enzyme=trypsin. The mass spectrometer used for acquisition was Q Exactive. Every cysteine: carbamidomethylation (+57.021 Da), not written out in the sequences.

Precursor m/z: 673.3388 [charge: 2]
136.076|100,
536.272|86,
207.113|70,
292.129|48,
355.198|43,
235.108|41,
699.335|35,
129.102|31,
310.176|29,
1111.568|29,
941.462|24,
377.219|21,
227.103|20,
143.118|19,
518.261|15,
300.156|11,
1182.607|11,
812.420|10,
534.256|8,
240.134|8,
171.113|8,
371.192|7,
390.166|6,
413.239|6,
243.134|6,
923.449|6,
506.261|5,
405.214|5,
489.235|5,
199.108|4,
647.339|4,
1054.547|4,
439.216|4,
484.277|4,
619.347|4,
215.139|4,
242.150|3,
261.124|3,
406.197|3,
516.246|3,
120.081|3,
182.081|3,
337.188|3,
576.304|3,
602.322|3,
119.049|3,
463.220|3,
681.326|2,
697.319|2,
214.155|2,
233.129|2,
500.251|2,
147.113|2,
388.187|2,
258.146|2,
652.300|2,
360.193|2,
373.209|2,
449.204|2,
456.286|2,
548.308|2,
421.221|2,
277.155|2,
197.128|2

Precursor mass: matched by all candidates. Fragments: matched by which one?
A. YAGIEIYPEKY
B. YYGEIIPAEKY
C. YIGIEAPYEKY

A; YAGIEIYPEKY. Count the b and y ions that match: 15 for A, 4 for B and 8 for C.

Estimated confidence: 0.99
Explained peaks:
182.081 → y1
310.176 → y2
439.216 → y3
536.272 → y4
699.335 → y5
812.420 → y6
941.462 → y7
1054.547 → y8
1111.568 → y9
1182.607 → y10
235.108 → b2
292.129 → b3
405.214 → b4
534.256 → b5
647.339 → b6
518.261 → y4-H2O
681.326 → y5-H2O
923.449 → y7-H2O
516.246 → b5-H2O
207.113 → a2
377.219 → a4
506.261 → a5
619.347 → a6
143.118 → int GI-CO
171.113 → int GI
199.108 → int PE-CO
215.139 → int IE-CO
227.103 → int PE
233.129 → int YP-CO
240.134 → int EK-H2O
242.150 → int AGI
243.134 → int IE
258.146 → int EK
261.124 → int YP
277.155 → int IY
300.156 → int GIE
337.188 → int PEK-H2O
355.198 → int PEK
371.192 → int AGIE
388.187 → int EIY-H2O
390.166 → int YPE
406.197 → int EIY
413.239 → int GIEI
136.076 → imm. Y